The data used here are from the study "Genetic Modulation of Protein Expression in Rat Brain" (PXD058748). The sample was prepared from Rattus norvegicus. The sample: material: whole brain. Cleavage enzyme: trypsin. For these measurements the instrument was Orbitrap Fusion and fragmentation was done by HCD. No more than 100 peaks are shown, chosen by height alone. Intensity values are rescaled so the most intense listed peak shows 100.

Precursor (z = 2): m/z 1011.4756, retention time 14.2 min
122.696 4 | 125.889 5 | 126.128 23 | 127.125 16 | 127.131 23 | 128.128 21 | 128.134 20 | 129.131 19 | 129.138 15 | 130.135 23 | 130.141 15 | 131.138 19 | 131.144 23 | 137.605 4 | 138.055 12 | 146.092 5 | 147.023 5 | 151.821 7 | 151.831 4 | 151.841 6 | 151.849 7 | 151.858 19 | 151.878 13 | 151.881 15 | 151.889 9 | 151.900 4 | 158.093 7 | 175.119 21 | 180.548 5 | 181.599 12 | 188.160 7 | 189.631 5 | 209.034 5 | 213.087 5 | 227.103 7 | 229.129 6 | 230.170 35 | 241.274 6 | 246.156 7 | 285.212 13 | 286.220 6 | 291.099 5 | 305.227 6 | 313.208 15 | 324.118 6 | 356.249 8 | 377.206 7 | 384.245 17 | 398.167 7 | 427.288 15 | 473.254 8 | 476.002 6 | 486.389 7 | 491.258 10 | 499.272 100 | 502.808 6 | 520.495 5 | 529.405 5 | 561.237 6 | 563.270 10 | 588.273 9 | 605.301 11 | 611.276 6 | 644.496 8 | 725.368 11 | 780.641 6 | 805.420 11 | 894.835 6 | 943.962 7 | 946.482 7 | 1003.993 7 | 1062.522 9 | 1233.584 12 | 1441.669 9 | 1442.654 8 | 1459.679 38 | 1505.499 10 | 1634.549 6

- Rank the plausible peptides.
  (+229.16)-M(+15.99)ADPEGNQETVNSSAAR - confident, 99%

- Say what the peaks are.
  126.13 (reporter ion); 127.13 (reporter ion); 127.13 (reporter ion); 128.13 (reporter ion); 128.13 (reporter ion); 129.13 (reporter ion); 129.14 (reporter ion); 130.14 (reporter ion); 130.14 (reporter ion); 131.14 (reporter ion); 131.14 (reporter ion); 158.09 (y1-NH3+); 175.12 (y1+); 229.13 (y2-NH3+); 230.17 (whole tag); 246.16 (y2+); 377.21 (b1+); 384.25 (b2-CH4SO+); 398.17 (int PEGN); 491.26 (y5+); 499.27 (b3-CH4SO+); 563.27 (b3+); 588.27 (y6-NH3+); 605.30 (y6+); 725.37 (b5-CH4SO+); 805.42 (y8+); 1062.52 (y10+); 1233.58 (y12+); 1441.67 (y14-H2O+); 1442.65 (y14-NH3+); 1459.68 (y14+)

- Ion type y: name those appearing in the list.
  y1, y2, y5, y6, y8, y10, y12 and y14.